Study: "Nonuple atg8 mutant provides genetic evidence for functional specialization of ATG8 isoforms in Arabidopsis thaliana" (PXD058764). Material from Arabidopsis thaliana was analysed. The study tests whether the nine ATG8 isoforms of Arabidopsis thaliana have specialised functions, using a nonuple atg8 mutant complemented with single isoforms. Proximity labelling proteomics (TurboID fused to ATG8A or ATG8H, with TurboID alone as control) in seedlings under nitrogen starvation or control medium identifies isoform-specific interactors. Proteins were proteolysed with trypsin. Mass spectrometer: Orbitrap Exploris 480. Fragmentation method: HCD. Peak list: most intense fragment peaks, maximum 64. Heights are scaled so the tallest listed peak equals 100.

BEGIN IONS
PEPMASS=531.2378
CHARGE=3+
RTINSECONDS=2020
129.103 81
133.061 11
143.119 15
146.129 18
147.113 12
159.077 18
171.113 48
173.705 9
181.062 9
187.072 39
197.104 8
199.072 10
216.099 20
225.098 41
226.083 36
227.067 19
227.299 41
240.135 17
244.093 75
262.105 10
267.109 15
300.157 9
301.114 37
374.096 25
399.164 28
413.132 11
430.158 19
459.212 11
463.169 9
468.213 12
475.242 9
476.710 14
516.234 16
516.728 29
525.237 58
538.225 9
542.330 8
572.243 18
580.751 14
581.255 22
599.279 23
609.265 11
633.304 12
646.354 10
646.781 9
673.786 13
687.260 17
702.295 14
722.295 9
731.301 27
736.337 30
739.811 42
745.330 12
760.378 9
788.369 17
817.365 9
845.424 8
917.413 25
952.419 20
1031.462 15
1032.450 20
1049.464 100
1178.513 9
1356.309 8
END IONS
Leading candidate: IGENEPSEHSIHEN
Certainty: firm
Alternative assignments: none
Mods: none
Calculated monoisotopic mass: 1590.6910 Da
Error: +0.3 ppm
Bonds covered: 11 of 13
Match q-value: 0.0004
Residues whose order the peaks leave open: S7-E8, S10-I11
Fragment ions: 1049.464 y9, 244.093 y2-H2O, 525.237 y9(2+), 171.113 b2, 739.811 y13(2+), 225.098 internal HS, 187.072 internal GE, 301.114 internal GEN, 736.337 y6, 516.728 y9-NH3(2+), 399.164 y3, 731.301 y13-NH3(2+), 599.279 y5, 1032.450 y9-NH3, 952.419 y8, 430.158 internal GENE, 159.077 internal GE-CO, 516.234 y9-H2O(2+), 267.109 internal EH, 143.119 a2, 1031.462 y9-H2O, 476.710 y8(2+), 702.295 y12-H2O(2+), 580.751 y10-H2O(2+), 133.061 y1, 262.105 y2, 538.225 internal PSEHS, 475.242 internal HSIH, 1178.513 y10, 646.781 y11(2+), 300.157 b3, 197.104 internal HS-CO